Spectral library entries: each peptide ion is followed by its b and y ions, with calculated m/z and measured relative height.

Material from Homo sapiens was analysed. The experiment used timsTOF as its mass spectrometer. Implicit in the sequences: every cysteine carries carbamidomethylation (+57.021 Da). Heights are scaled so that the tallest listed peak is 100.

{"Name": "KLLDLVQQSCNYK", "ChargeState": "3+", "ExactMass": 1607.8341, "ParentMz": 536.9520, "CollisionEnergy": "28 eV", "mz": [292.628,310.176,341.729,470.297,583.381,584.250,671.282,682.450,799.340,810.508,927.399,1480.746], "intensity": [37.4,48.5,34.7,19.9,100.0,14.1,46.5,40.7,29.0,31.3,21.9,7.4], "annotation": ["y4^2","y2","b6^2","b4","b5","y4","y5","b6","y6","b7","y7","y12"]}

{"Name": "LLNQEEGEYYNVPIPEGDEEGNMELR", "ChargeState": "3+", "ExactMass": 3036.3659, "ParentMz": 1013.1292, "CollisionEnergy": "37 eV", "mz": [288.203,341.218,417.246,469.277,548.286,598.320,688.293,719.350,727.362,784.384,793.362,842.896,848.393,899.917,913.426,977.436,981.449,1062.981,1076.490,1092.463,1149.484,1156.013,1220.534,1239.553,1278.527,1349.085,1353.596,1375.579,1452.664,1549.717,1585.716,1662.801], "intensity": [13.0,13.4,13.0,6.2,14.9,17.8,100.0,9.0,36.9,12.5,34.7,36.3,13.6,15.4,11.6,13.2,17.4,22.9,25.3,15.6,7.5,11.9,11.0,16.0,9.0,19.8,11.6,35.2,33.8,11.0,16.5,4.8], "annotation": ["y2","b3","y3","b4","y4","b5","y12^2","y6","b6","b7","y14^2","y15^2","y7","y16^2","b8","y8","y17^2","y18^2","b9","y9","y10","y20^2","y21^2","b10","y11","y23^2","b11","y12","b12","b13","y14","b14"]}

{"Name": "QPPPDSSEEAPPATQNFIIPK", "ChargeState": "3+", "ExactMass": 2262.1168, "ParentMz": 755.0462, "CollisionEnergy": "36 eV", "mz": [244.166,357.250,613.351,709.315,731.445,838.358,859.504,960.551,967.400,1019.510,1038.438,1128.641,1225.694,1296.731], "intensity": [54.2,26.7,100.0,15.4,26.4,16.1,23.4,23.8,19.0,33.0,25.6,20.9,20.9,17.6], "annotation": ["y2","y3","y11^2","b7","y6","b8","y7","y8","b9","y19^2","b10","y10","y11","y12"]}

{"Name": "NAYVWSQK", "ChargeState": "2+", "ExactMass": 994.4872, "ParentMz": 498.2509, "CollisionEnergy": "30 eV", "mz": [275.171,349.151,362.203,448.219,548.283,647.351,721.330,810.414,881.452], "intensity": [54.3,25.7,79.5,39.8,62.1,34.9,23.4,100.0,31.6], "annotation": ["y2","b3","y3","b4","y4","y5","b6","y6","y7"]}

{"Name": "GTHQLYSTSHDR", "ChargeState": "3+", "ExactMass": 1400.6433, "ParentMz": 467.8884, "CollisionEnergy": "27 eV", "mz": [214.106,269.143,351.662,424.194,433.194,488.230,514.237,537.278,553.765,615.284,622.294,700.341,702.317,865.380,888.421,978.464], "intensity": [74.4,82.1,98.8,73.2,48.8,61.3,22.0,100.0,74.4,32.7,66.1,45.8,23.8,39.3,22.0,52.4], "annotation": ["y3^2","b5^2","y6^2","b4","y7^2","b9^2","y4","b5","y9^2","y5","y10^2","b6","y6","y7","b8","y8"]}

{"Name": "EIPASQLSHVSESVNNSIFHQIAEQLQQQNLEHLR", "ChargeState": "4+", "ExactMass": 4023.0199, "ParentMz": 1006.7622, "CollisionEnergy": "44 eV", "mz": [425.262,519.278,554.305,639.849,667.389,703.879,826.430,909.490,946.971,993.019,1020.505,1037.549,1165.607,1166.611,1209.606,1223.633,1280.654,1373.675,1373.705], "intensity": [33.3,69.8,31.7,38.1,31.0,72.2,62.7,28.6,100.0,44.4,58.0,28.6,61.9,26.2,46.8,54.8,36.5,59.5,50.8], "annotation": ["y3","y8^2","y4","y10^2","y5","y11^2","b8","y7","b18^2","y16^2","b19^2","y8","y9","y19^2","b22^2","y20^2","y21^2","b25^2","y23^2"]}

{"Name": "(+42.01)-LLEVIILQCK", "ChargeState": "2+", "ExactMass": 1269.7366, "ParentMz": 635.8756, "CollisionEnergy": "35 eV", "mz": [269.186,307.143,398.229,435.202,497.297,548.286,610.381,661.370,774.454,873.523,1002.565,1115.649], "intensity": [100.0,68.2,59.2,74.9,23.5,37.4,40.8,93.8,27.4,78.2,60.9,15.1], "annotation": ["b2","y2","b3","y3","b4","y4","b5","y5","y6","y7","y8","y9"]}

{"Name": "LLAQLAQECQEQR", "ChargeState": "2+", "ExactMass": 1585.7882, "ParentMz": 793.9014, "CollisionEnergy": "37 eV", "mz": [227.175,298.213,303.178,426.271,432.220,539.355,560.279,610.392,720.309,738.451,849.352,867.493,977.411,1027.524,1048.448,1161.532,1360.627], "intensity": [60.1,17.7,63.3,100.0,71.5,74.1,74.1,70.3,54.4,54.4,26.6,29.7,51.3,32.9,41.1,25.3,48.7], "annotation": ["b2","b3","y2","b4","y3","b5","y4","b6","y5","b7","y6","b8","y7","b9","y8","y9","y11"]}

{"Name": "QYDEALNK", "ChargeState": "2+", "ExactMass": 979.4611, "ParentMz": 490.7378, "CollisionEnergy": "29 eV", "mz": [261.156,374.240,407.156,445.277,574.320,607.236,689.346,720.320,834.363,852.410], "intensity": [48.0,26.6,8.8,100.0,18.4,18.2,68.1,15.7,7.2,16.0], "annotation": ["y2","y3","b3","y4","y5","b5","y6","b6","b7","y7"]}

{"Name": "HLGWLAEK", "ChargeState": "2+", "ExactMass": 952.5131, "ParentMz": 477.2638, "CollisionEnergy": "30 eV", "mz": [251.150,276.155,308.172,347.193,460.277,494.251,607.335,646.356,678.372,703.377,807.415,816.461], "intensity": [23.3,19.4,11.4,49.6,12.3,22.0,13.6,16.2,24.4,100.0,15.7,27.6], "annotation": ["b2","y2","b3","y3","y4","b4","b5","y5","b6","y6","b7","y7"]}

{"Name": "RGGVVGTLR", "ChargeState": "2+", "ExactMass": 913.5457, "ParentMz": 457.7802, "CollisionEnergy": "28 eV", "mz": [370.220,446.272,469.288,526.310,545.341,627.357,701.430,740.441,758.452], "intensity": [44.6,31.2,20.4,34.2,10.4,46.7,35.8,100.0,39.2], "annotation": ["b4","y4","b5","b6","y5","b7","y7","b8","y8"]}

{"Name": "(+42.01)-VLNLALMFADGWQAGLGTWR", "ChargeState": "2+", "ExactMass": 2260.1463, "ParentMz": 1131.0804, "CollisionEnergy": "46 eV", "mz": [519.267,632.352,689.373,1130.591,1131.569,1629.809], "intensity": [92.3,86.5,100.0,64.4,97.1,30.8], "annotation": ["y4","y5","y6","b10","y10","b15"]}

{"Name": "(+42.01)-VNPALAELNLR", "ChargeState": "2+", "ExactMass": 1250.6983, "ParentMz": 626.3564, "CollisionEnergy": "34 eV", "mz": [256.129,353.182,402.246,424.219,515.330,644.373,715.410,828.494,850.467,899.531,996.584,1110.627], "intensity": [43.9,41.8,55.6,28.1,42.8,50.0,100.0,96.9,51.0,56.6,73.5,14.8], "annotation": ["b2","b3","y3","b4","y4","y5","y6","y7","b8","y8","y9","y10"]}